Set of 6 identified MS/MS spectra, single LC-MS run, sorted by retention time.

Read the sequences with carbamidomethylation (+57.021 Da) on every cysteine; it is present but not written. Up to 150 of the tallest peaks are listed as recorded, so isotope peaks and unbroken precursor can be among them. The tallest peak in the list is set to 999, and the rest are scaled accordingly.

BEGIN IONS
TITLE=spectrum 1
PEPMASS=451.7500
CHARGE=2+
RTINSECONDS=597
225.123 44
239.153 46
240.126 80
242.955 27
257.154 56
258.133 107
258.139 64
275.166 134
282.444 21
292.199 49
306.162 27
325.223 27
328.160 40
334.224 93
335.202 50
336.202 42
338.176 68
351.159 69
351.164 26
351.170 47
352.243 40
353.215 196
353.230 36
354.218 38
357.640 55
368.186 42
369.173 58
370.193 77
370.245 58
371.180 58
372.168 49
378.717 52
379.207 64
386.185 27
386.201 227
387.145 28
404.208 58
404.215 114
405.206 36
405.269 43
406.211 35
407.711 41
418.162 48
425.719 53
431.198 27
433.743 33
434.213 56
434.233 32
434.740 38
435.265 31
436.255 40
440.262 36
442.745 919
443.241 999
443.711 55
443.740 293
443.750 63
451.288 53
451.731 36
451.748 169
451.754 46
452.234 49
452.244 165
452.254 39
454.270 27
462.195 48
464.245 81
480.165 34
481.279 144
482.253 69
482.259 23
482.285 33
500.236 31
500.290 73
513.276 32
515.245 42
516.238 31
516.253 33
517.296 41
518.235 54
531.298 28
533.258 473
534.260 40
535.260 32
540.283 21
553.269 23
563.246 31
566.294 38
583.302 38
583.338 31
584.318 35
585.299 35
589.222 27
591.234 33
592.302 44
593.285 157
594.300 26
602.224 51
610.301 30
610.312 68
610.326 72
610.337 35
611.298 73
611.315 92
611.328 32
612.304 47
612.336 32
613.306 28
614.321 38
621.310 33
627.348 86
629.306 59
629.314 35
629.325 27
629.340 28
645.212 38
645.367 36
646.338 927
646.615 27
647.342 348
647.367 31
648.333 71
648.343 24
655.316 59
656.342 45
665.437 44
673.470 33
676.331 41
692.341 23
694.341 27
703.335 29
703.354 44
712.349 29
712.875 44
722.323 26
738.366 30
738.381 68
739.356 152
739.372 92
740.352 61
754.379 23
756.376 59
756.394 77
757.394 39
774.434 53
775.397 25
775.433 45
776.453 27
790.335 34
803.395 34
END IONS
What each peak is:
| m/z | ion |
|---|---|
| 239.153 | b(2)-H2O |
| 275.166 | y(2) |
| 353.215 | b(3)-NH3 |
| 354.218 | b(3)-NH3+i |
| 370.245 | b(3) |
| 378.717 | y(6)-H2O²⁺ |
| 379.207 | y(6)-NH3²⁺ |
| 386.201 | y(3)-H2O |
| 404.215 | y(3) |
| 442.745 | parent-H2O²⁺ |
| 443.241 | parent-NH3²⁺ |
| 443.740 | parent-NH3²⁺+i |
| 451.748 | parent²⁺ |
| 481.279 | b(4)-H2O |
| 482.253 | b(4)-NH3 |
| 482.285 | b(4)-H2O+i |
| 500.236 | int(LEEQ) |
| 515.245 | y(4)-H2O |
| 516.238 | y(4)-NH3 |
| 533.258 | y(4) |
| 534.260 | y(4)+i |
| 610.326 | b(5)-H2O |
| 611.298 | b(5)-NH3 |
| 612.304 | b(5)-NH3+i |
| 613.306 | b(5)-NH3+2i |
| 629.314 | y(5)-NH3 |
| 646.338 | y(5) |
| 647.342 | y(5)+i |
| 648.343 | y(5)+2i |
| 738.381 | b(6)-H2O |
| 739.356 | b(6)-NH3 |
| 740.352 | b(6)-NH3+i |
| 756.394 | b(6) |
| 757.394 | b(6)+i |
| 774.434 | y(6) |
| 775.433 | y(6)+i |
Call: QKLEEQK
Reliability: secure
Runners-up: none
Molecular formula: C38H67N11O14
Source protein: Tetratricopeptide repeat protein (NEF87_004034, A0ABY6HYW2)
Protein's organism: Candidatus Lokiarchaeum

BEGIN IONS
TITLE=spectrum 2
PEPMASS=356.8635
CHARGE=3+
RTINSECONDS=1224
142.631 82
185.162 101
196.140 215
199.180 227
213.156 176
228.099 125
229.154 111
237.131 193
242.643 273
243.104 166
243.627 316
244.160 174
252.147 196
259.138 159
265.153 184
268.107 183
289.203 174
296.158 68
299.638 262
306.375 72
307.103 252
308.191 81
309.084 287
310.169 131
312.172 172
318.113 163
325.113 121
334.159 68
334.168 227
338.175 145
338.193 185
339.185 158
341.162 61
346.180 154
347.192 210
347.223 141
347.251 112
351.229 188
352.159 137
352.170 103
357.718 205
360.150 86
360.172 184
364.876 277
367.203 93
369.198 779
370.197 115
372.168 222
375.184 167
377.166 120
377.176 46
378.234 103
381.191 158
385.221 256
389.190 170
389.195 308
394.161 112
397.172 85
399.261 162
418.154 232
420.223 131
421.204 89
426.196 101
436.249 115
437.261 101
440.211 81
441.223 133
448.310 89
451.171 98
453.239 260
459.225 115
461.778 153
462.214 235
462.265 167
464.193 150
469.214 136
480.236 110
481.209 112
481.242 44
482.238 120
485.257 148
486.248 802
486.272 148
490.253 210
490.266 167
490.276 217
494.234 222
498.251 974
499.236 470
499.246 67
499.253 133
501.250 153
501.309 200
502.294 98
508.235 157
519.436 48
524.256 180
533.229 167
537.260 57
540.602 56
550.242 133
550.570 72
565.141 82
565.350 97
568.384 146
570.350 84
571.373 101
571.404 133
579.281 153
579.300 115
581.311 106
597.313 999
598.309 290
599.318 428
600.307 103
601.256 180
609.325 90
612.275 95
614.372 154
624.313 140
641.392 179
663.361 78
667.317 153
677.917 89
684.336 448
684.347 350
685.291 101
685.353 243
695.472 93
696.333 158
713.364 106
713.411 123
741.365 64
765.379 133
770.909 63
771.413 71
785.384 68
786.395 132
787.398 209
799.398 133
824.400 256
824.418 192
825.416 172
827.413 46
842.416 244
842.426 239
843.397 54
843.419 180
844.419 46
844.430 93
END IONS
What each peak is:
| m/z | ion |
|---|---|
| 199.180 | a(2) |
| 312.172 | y(2) |
| 334.168 | y(6)-NH3²⁺ |
| 352.170 | y(3)-NH3 |
| 369.198 | y(3) |
| 480.236 | y(4)-H2O |
| 481.209 | y(4)-NH3 |
| 481.242 | y(4)-H2O+i |
| 498.251 | y(4) |
| 499.253 | y(4)+i |
| 579.300 | y(5)-H2O |
| 597.313 | y(5) |
| 667.317 | y(6)-NH3 |
| 684.347 | y(6) |
| 685.353 | y(6)+i |
| 785.384 | y(7) |
| 824.400 | y(8)-H2O |
| 842.416 | y(8) |
| 843.419 | y(8)+i |
| 844.419 | y(8)+2i |
| 844.430 | y(8)+2i |
Call: IIGTSVEGHR
Reliability: secure
Runners-up: none
Molecular formula: C45H77N15O15
Source protein: Small ribosomal subunit protein uS13 (rps13, A0ABY6I0N7)
Protein's organism: Candidatus Lokiarchaeum

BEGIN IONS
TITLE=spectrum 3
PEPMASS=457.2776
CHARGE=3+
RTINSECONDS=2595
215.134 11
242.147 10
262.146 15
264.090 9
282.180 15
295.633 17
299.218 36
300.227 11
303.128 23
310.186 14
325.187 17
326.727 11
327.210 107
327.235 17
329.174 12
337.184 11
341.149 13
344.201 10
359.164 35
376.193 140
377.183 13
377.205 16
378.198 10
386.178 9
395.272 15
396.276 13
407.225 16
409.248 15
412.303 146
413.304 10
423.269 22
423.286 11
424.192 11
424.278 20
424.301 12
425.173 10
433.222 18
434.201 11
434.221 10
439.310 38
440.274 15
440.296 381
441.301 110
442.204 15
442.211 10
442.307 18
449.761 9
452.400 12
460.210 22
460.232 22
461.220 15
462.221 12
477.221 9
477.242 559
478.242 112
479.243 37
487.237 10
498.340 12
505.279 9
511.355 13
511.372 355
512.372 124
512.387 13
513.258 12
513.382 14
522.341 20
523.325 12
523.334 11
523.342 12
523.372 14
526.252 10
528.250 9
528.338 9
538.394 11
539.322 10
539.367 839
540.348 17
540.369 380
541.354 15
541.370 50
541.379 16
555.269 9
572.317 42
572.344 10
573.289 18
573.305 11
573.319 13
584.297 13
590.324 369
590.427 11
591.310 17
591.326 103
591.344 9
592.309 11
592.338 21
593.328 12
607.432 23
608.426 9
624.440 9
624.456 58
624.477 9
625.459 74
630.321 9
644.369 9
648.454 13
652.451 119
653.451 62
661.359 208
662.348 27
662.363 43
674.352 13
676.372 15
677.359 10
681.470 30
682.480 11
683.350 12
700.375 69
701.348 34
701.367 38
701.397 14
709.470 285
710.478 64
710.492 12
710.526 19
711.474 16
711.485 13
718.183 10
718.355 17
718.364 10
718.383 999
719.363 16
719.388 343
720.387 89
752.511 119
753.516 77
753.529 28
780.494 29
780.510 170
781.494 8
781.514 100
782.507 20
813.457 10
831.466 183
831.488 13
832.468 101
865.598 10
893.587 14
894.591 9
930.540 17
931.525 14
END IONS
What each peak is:
| m/z | ion |
|---|---|
| 242.147 | int(IGA) |
| 262.146 | y(2) |
| 299.218 | a(3) |
| 303.128 | int(TNS) |
| 310.186 | b(3)-NH3 |
| 326.727 | b(6)²⁺ |
| 327.210 | b(3) |
| 359.164 | y(3)-NH3 |
| 376.193 | y(3) |
| 407.225 | y(8)-H2O²⁺ |
| 412.303 | a(4) |
| 413.304 | a(4)+i |
| 423.269 | b(4)-NH3 |
| 440.296 | b(4) |
| 441.301 | b(4)+i |
| 442.307 | b(4)+2i |
| 460.210 | y(4)-NH3 |
| 477.242 | y(4) |
| 478.242 | y(4)+i |
| 479.243 | y(4)+2i |
| 511.372 | a(5) |
| 512.372 | a(5)+i |
| 522.341 | b(5)-NH3 |
| 523.342 | b(5)-NH3+i |
| 539.367 | b(5) |
| 540.369 | b(5)+i |
| 541.370 | b(5)+2i |
| 572.317 | y(5)-H2O |
| 573.305 | y(5)-NH3 |
| 590.324 | y(5) |
| 591.326 | y(5)+i |
| 624.456 | a(6) |
| 652.451 | b(6) |
| 653.451 | b(6)+i |
| 661.359 | y(6) |
| 662.363 | y(6)+i |
| 700.375 | y(7)-H2O |
| 701.348 | y(7)-NH3 |
| 709.470 | b(7) |
| 710.478 | b(7)+i |
| 718.383 | y(7) |
| 719.388 | y(7)+i |
| 720.387 | y(7)+2i |
| 752.511 | a(8) |
| 753.516 | a(8)+i |
| 780.510 | b(8) |
| 781.514 | b(8)+i |
| 813.457 | y(8)-H2O |
| 831.466 | y(8) |
| 832.468 | y(8)+i |
| 865.598 | a(9) |
| 893.587 | b(9) |
| 894.591 | b(9)+i |
| 930.540 | y(9) |
Call: RGIIVIGALTNSR
Reliability: secure
Runners-up: none
Molecular formula: C59H108N20O17
Source protein: DRTGG domain-containing protein (NEF87_001704, A0ABY6HSH7)
Protein's organism: Candidatus Lokiarchaeum

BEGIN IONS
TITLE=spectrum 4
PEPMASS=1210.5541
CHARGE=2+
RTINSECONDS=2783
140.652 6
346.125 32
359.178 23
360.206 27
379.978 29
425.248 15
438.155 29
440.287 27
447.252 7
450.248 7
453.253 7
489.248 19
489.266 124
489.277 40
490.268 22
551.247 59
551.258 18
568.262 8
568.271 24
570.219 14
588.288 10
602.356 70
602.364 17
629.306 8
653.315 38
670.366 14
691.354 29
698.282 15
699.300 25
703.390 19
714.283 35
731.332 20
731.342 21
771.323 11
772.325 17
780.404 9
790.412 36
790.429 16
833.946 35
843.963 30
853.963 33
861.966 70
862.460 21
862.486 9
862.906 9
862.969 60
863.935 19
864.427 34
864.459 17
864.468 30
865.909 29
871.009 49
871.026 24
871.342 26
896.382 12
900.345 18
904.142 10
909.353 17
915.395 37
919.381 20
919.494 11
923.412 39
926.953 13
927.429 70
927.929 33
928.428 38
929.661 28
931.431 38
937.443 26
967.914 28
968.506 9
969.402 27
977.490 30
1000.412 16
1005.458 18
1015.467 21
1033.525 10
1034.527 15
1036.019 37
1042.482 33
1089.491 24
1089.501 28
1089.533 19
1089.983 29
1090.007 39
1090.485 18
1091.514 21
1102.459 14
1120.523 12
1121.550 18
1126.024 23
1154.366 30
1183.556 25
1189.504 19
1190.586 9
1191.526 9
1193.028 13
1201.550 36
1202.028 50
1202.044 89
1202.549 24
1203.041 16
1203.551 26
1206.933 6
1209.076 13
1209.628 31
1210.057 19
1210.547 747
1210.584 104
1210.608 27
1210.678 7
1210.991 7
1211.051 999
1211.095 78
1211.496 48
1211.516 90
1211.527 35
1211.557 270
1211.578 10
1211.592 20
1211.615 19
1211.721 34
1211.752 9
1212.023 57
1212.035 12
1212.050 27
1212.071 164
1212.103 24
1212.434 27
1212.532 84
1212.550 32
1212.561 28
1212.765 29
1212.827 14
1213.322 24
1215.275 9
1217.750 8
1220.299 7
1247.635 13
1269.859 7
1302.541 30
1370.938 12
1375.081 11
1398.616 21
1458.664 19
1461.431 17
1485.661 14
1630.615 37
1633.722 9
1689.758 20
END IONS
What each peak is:
| m/z | ion |
|---|---|
| 425.248 | a(4) |
| 453.253 | b(4) |
| 489.266 | y(5) |
| 490.268 | y(5)+i |
| 551.247 | b(5)-NH3 |
| 568.271 | b(5) |
| 602.356 | y(6) |
| 703.390 | y(7) |
| 731.332 | b(6) |
| 771.323 | b(7)-NH3 |
| 790.429 | y(8) |
| 1033.525 | y(10) |
| 1089.501 | y(20)²⁺ |
| 1090.007 | y(20)²⁺+i |
| 1201.550 | parent-H2O²⁺ |
| 1202.028 | parent-NH3²⁺ |
| 1202.044 | parent-H2O²⁺+i |
| 1202.549 | parent-H2O²⁺+2i |
| 1203.041 | parent-H2O²⁺+3i |
| 1210.547 | parent²⁺ |
| 1398.616 | y(13) |
| 1485.661 | y(14) |
| 1689.758 | y(16) |
Call: QNPLDYGFSDYSDQSTLPSSAK
Reliability: probable
Runners-up: none
Molecular formula: C105H154N26O40
Source protein: Geranylgeranyl transferase type II subunit beta (NEF87_000995, A0ABY6HMH2)
Protein's organism: Candidatus Lokiarchaeum

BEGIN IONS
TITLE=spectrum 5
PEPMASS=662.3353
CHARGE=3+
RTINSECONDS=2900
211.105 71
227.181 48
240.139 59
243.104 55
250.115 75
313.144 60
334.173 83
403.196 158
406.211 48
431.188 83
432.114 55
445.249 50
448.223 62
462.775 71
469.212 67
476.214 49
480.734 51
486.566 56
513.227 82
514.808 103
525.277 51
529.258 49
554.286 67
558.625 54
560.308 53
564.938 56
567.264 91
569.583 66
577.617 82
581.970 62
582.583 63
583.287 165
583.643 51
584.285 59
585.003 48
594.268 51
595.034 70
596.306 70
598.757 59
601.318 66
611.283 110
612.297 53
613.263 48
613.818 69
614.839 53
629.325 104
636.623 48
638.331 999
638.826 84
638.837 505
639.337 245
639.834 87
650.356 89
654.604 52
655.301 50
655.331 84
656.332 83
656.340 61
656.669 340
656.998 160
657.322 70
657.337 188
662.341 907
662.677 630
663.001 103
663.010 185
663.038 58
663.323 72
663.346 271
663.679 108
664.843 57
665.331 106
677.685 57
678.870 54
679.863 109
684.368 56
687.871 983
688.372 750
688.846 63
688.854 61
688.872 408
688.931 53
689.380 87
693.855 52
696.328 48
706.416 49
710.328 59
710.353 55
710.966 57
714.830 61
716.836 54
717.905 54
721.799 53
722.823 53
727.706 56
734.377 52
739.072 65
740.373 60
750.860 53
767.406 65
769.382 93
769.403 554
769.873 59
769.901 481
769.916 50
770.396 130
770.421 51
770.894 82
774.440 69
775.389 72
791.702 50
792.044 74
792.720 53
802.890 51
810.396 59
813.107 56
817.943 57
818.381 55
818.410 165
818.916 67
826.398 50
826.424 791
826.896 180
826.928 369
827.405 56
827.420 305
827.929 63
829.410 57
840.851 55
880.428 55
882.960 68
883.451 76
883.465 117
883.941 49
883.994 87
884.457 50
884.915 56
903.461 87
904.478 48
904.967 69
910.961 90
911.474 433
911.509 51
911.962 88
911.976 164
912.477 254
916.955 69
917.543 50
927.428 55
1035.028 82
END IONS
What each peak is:
| m/z | ion |
|---|---|
| 334.173 | b(3) |
| 431.188 | b(4)-NH3 |
| 448.223 | b(4) |
| 462.775 | y(8)-NH3²⁺ |
| 514.808 | y(9)²⁺ |
| 583.287 | a(5) |
| 594.268 | b(5)-NH3 |
| 611.283 | b(5) |
| 629.325 | y(11)-H2O²⁺ |
| 638.331 | y(11)²⁺ |
| 638.837 | y(11)²⁺+i |
| 639.337 | y(11)²⁺+2i |
| 639.834 | y(11)²⁺+3i |
| 656.669 | parent-NH3³⁺ |
| 656.998 | parent-NH3³⁺+i |
| 657.337 | parent-NH3³⁺+2i |
| 662.341 | parent³⁺ |
| 662.677 | parent³⁺+i |
| 663.010 | parent³⁺+2i |
| 663.346 | parent³⁺+3i |
| 678.870 | y(12)-H2O²⁺ |
| 687.871 | y(12)²⁺ |
| 688.372 | y(12)²⁺+i |
| 688.872 | y(12)²⁺+2i |
| 710.353 | b(6) |
| 722.823 | b(12)²⁺ |
| 769.403 | y(13)²⁺ |
| 769.901 | y(13)²⁺+i |
| 770.396 | y(13)²⁺+2i |
| 770.894 | y(13)²⁺+3i |
| 826.424 | y(14)²⁺ |
| 826.928 | y(14)²⁺+i |
| 882.960 | y(15)²⁺ |
| 883.465 | y(15)²⁺+i |
| 911.474 | y(16)²⁺ |
| 911.976 | y(16)²⁺+i |
| 912.477 | y(16)²⁺+2i |
Call: YGLNYVSCSPFRVPVAR
Reliability: secure
Runners-up: none
Molecular formula: C90H137N25O24S
Source protein: pyruvate, phosphate dikinase (NEF87_001511, A0ABY6HRP1)
Protein's organism: Candidatus Lokiarchaeum

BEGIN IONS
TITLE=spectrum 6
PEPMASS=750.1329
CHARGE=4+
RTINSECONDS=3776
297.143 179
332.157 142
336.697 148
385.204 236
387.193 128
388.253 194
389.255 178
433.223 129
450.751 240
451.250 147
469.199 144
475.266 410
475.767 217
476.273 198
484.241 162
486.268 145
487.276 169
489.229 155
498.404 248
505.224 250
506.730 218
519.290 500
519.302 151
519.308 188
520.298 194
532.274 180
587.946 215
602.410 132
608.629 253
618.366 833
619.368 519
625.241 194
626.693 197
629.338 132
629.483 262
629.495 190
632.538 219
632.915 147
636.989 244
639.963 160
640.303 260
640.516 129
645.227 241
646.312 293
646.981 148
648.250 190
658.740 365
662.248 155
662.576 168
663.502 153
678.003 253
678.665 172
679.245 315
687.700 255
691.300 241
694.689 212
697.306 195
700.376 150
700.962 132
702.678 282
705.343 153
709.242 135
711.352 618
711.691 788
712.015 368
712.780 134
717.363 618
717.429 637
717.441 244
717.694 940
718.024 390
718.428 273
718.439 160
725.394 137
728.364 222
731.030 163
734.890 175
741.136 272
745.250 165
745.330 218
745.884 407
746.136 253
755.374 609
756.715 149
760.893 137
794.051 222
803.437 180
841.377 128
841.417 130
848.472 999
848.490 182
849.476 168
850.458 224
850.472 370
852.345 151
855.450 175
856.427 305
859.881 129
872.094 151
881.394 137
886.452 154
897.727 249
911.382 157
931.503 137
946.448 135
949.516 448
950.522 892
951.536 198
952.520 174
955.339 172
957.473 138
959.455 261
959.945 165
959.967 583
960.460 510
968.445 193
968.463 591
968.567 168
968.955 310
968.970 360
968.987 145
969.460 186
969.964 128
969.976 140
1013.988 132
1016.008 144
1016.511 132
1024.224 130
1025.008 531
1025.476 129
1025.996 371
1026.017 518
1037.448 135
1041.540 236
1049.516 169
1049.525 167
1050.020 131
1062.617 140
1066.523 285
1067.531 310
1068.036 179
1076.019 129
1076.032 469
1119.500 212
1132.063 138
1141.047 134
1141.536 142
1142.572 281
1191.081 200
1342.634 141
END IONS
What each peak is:
| m/z | ion |
|---|---|
| 388.253 | y(4) |
| 450.751 | b(8)²⁺ |
| 451.250 | b(8)²⁺+i |
| 475.266 | y(9)²⁺ |
| 475.767 | y(9)²⁺+i |
| 486.268 | b(9)²⁺ |
| 519.302 | y(5) |
| 618.366 | y(6) |
| 619.368 | y(6)+i |
| 700.376 | b(6) |
| 717.363 | b(19)³⁺ |
| 717.429 | y(7) |
| 717.694 | b(19)³⁺+i |
| 718.024 | b(19)³⁺+2i |
| 745.884 | parent-NH3⁴⁺ |
| 746.136 | parent-NH3⁴⁺+i |
| 794.051 | b(21)³⁺ |
| 848.472 | y(8) |
| 849.476 | y(8)+i |
| 931.503 | y(9)-H2O |
| 949.516 | y(9) |
| 959.455 | b(17)-H2O²⁺ |
| 959.945 | b(17)-NH3²⁺ |
| 968.463 | b(17)²⁺ |
| 968.970 | b(17)²⁺+i |
| 1013.988 | y(18)²⁺ |
| 1016.008 | b(18)-H2O²⁺ |
| 1016.511 | b(18)-H2O²⁺+i |
| 1025.008 | b(18)²⁺ |
| 1049.516 | y(19)²⁺ |
| 1050.020 | y(19)²⁺+i |
| 1062.617 | y(10) |
| 1066.523 | b(19)-H2O²⁺ |
| 1132.063 | b(20)-H2O²⁺ |
| 1141.047 | b(20)²⁺ |
Call: GERFPLTVADYNREEGTITMVVMAIGK
Reliability: probable
Runners-up: none
Molecular formula: C131H213N35O41S2
Source protein: Sulfide dehydrogenase subunit beta (NEF87_003530, A0ABY6HUQ4)
Protein's organism: Candidatus Lokiarchaeum

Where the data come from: Sample organism: Candidatus Lokiarchaeum ossiferum. The sample: material: formaldehyde-crosslinked cell lysate; treatment: anti-Lokiactin antibody pull-down; extract: immunoprecipitation, on-bead digest. Proteolytic enzyme: trypsin. These spectra were measured on timsTOF HT.